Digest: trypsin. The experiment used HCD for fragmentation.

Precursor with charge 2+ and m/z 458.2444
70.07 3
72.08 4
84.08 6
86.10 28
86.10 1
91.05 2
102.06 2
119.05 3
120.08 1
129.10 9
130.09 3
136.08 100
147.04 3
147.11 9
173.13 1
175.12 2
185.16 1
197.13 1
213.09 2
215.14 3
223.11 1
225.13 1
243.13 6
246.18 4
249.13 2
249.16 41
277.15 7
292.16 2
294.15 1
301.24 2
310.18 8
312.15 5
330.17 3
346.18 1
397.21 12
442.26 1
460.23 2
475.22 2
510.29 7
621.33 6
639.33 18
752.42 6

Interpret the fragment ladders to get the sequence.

Neutral mass 914.474 Da (precursor m/z 458.2444, 2+).

The y ions, taken from the C-terminus, build up from water plus a proton (19.018):
y1 147.11: +128.09 = K
y2 310.18: +163.07 = Y
y3 397.21: +87.03 = S
y4 510.29: +113.08 = L/I
y5 639.33: +129.04 = E
y6 752.42: +113.09 = L/I
From the end of the y ladder to the whole peptide (MH+): 163.06 = Y

We match the spectrum to YLELSYK, calculated mass 914.475 Da. Telling L from I takes more than these masses.

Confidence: very high
Annotated peaks:
ion	m/z
immonium Y	136.08
a2	249.16
immonium L/I	86.10
y5	639.33
y3	397.21
y1-H2O	129.10
y1	147.11
y2	310.18
y4	510.29
b2	277.15
y6	752.42
y5-H2O	621.33
internal LE	243.13
immonium K-NH3	84.08
internal ELS-H2O	312.15
internal ELS	330.17
internal LE-CO	215.14
y1-NH3	130.09
y2-H2O	292.16
immonium E	102.06
internal LE-H2O	225.13